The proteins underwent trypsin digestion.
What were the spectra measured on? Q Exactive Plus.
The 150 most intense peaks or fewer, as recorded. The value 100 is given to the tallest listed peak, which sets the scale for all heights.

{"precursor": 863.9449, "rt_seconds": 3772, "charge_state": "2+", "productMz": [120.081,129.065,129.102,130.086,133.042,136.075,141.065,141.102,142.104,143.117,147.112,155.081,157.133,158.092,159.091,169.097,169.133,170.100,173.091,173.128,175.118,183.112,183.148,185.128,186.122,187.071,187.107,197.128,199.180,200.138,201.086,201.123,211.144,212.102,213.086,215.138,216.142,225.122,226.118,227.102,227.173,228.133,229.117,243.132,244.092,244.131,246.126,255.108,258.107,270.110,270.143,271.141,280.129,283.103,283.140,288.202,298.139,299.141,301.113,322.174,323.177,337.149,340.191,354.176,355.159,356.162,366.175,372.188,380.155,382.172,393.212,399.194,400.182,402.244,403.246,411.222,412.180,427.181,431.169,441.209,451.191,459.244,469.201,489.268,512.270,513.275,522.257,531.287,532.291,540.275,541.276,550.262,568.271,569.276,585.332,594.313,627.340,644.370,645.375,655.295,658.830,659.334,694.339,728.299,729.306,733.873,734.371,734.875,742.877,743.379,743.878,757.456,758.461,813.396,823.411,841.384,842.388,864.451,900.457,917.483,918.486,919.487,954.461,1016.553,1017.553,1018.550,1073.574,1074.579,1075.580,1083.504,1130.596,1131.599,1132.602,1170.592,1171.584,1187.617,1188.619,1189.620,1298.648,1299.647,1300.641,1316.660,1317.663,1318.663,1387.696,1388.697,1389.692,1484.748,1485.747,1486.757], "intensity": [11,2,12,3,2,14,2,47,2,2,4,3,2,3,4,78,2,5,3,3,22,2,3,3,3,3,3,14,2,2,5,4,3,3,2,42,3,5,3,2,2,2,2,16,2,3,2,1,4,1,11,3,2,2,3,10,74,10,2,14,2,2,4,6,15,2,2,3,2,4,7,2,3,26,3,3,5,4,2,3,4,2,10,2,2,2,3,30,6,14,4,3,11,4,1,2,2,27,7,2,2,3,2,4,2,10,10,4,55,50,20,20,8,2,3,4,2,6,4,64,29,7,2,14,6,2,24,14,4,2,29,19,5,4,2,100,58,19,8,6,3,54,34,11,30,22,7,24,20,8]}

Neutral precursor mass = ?
Multiplying (m/z − 1.00728) by 2 gives a neutral mass of 1725.875 Da.

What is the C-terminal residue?
Residue: arginine (R).

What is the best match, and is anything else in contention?
ELPAEGGGVC[Carbamidomethyl]LLENLR [confident, 99%]

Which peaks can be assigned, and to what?
133.04 imm C(cam)
141.10 int. PA-CO
142.10 int. PA-CO M+1
158.09 y1-NH3
169.10 int. PA
170.10 int. PA M+1
173.09 int. AE-CO
175.12 y1
183.15 int. LP-CO
187.07 int. EG
199.18 int. LL-CO
200.14 int. NL-CO
201.09 int. AE
211.14 int. LP
215.14 a2
216.14 a2 M+1
225.12 b2-H2O
227.17 int. LL
228.13 int. NL
243.13 b2
244.09 int. EN
258.11 int. AEG
271.14 int. GGGV
280.13 int. PAE-H2O
288.20 y2
298.14 int. PAE
299.14 int. PAE M+1
301.11 int. EGGG
322.17 b3-H2O
323.18 b3-H2O M+1
355.16 int. PAEG
356.16 int. PAEG M+1
393.21 b4-H2O
402.24 y3
403.25 y3 M+1
411.22 b4
412.18 int. PAEGG
469.20 int. PAEGGG
513.28 y4-H2O
522.26 b5-H2O
531.29 y4
532.29 y4 M+1
594.31 y11²⁺
627.34 y5-NH3
644.37 y5
645.38 y5 M+1
658.83 y12²⁺
659.33 y12²⁺ M+1
733.87 y14-H2O²⁺
734.37 y14-H2O²⁺ M+1
734.88 y14-H2O²⁺ M+2
742.88 y14²⁺
743.38 y14²⁺ M+1
743.88 y14²⁺ M+2
757.46 y6
758.46 y6 M+1
900.46 y7-NH3
917.48 y7
918.49 y7 M+1
919.49 y7 M+2
1016.55 y8
1017.55 y8 M+1
1018.55 y8 M+2
1073.57 y9
1074.58 y9 M+1
1075.58 y9 M+2
1083.50 b11
1130.60 y10
1131.60 y10 M+1
1132.60 y10 M+2
1170.59 y11-NH3
1187.62 y11
1188.62 y11 M+1
1189.62 y11 M+2
1298.65 y12-H2O
1299.65 y12-H2O M+1
1300.64 y12-H2O M+2
1316.66 y12
1317.66 y12 M+1
1318.66 y12 M+2
1387.70 y13
1388.70 y13 M+1
1389.69 y13 M+2
1484.75 y14
1485.75 y14 M+1
1486.76 y14 M+2

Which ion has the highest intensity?
Assignment for m/z 1187.617: y11, i.e. the last 11 residues (GGGVCLLENLR), charge 1+.

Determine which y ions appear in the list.
y1, y2, y3, y4, y5, y6, y7, y8, y9, y10, y11, y12, y13 and y14.